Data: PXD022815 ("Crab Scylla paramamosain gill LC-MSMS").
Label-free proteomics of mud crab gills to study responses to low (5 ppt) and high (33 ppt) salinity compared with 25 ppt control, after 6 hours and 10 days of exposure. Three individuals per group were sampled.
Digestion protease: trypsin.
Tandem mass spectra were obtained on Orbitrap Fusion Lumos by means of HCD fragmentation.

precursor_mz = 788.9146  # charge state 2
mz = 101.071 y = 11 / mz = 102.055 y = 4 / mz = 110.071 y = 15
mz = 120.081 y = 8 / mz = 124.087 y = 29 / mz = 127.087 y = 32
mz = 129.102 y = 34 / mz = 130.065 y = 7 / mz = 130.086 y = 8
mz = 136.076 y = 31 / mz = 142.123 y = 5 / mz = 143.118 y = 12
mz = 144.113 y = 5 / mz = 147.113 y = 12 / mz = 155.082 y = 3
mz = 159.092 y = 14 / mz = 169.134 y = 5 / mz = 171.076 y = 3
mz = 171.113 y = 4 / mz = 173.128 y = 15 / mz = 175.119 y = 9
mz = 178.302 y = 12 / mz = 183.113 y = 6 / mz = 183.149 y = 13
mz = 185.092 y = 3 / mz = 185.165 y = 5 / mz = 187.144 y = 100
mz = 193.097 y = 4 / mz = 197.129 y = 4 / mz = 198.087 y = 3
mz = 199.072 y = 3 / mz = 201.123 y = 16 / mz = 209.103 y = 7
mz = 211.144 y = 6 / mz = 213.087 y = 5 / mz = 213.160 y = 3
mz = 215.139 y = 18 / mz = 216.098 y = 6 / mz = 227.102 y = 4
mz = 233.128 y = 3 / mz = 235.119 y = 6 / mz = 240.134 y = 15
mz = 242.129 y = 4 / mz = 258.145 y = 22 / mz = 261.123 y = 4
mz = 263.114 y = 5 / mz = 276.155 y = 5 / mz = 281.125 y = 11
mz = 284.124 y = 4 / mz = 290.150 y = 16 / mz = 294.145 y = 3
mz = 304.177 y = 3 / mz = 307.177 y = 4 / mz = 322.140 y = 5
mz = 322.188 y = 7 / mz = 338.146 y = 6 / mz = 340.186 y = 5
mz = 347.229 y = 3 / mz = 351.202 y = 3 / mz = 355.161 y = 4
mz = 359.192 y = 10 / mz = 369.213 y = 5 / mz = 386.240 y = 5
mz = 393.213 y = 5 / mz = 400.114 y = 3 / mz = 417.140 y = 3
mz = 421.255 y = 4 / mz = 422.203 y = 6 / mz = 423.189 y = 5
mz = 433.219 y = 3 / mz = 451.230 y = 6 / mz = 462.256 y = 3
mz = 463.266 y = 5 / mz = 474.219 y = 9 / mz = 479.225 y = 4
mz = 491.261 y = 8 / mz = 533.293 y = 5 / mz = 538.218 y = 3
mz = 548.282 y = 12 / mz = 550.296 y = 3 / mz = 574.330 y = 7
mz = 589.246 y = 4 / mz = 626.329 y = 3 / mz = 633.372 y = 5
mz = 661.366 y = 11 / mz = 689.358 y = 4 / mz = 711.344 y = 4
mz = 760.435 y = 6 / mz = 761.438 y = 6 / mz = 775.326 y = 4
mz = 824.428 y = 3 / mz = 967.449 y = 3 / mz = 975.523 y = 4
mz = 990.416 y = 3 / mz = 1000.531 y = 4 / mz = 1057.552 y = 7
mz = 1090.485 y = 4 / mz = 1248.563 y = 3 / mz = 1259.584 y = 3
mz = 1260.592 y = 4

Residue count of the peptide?
Length: 15 residues.

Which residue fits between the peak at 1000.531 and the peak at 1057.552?
Measured gap 57.021 versus residue mass 57.021: a match to glycine (G).

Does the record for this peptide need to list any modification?
No, none to report.

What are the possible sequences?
{"VTGYVGPEQLADSLK": "very high"}

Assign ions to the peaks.
Q immonium at 101.071 | E immonium at 102.055 | y1-18 at 129.102 | y1-17 at 130.086 | Y immonium at 136.076 | y1 at 147.113 | a2 at 173.128 | b2-18 at 183.113 | b2 at 201.123 | b3-18 at 240.134 | b3 at 258.145 | y3 at 347.229 | y4 at 462.256 | y5 at 533.293 | y9 at 1000.531 | y10 at 1057.552